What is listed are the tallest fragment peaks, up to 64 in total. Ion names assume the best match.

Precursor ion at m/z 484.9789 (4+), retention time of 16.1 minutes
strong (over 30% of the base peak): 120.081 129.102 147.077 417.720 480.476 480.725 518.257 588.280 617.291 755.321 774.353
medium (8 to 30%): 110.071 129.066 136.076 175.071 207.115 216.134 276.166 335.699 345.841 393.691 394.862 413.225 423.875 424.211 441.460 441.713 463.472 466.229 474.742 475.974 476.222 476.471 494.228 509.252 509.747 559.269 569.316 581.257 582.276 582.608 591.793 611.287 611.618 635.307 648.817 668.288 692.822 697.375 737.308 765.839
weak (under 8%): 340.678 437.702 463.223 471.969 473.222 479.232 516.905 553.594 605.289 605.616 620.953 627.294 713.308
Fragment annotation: 276.166 [y(2)], 413.225 [y(3)], 207.115 [y(3)++], 569.316 [y(5)], 697.375 [y(6)], 417.720 [y(7)++], 474.742 [y(8)++], 518.257 [y(9)++], 345.841 [y(9)+++], 591.793 [y(10)++], 394.862 [y(10)+++], 635.307 [y(11)++], 423.875 [y(11)+++], 692.822 [y(12)++], 774.353 [y(13)++], 559.269 [y(14)+++], 588.280 [y(15)+++], 441.460 [y(15)++++], 617.291 [y(16)+++], 463.223 [y(16)++++], 175.071 [b(2)], 668.288 [b(6)], 755.321 [b(7)], 713.308 [b(13)++], 340.678 [y(6)-NH3++], 466.229 [y(8)-NH3++], 509.252 [y(9)-H2O++], 509.747 [y(9)-NH3++], 765.839 [y(13)-NH3++], 737.308 [b(7)-H2O], 147.077 [a(2)], 480.476 [parent-H2O++++], 480.725 [parent-NH3++++], 216.134 [internal SK], 494.228 [internal SKYD], 110.071 [H immonium], 120.081 [F immonium], 136.076 [Y immonium], 424.211 [y(11)+++ M+1], 441.713 [y(15)++++ M+1], 463.472 [y(16)++++ M+1]
Sequence: SSSKYDSFSNHQGVHTR
Confidence in the match: very strong, 99%
Also possible: none found
Modified residues: none
Formula: C81H121N27O29
Theoretical neutral mass: 1935.8824 Da
Mass error: +2.1 ppm
Cleavages seen: 15 of 16
Precursor neutral mass: 1935.886 Da
Order taken from the database: T16-R17

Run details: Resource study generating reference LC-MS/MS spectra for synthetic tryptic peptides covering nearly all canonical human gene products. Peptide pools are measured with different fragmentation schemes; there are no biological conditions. Recorded for this sample: run type: standard. Precursors were fragmented using HCD. The sample consists of synthetic peptides.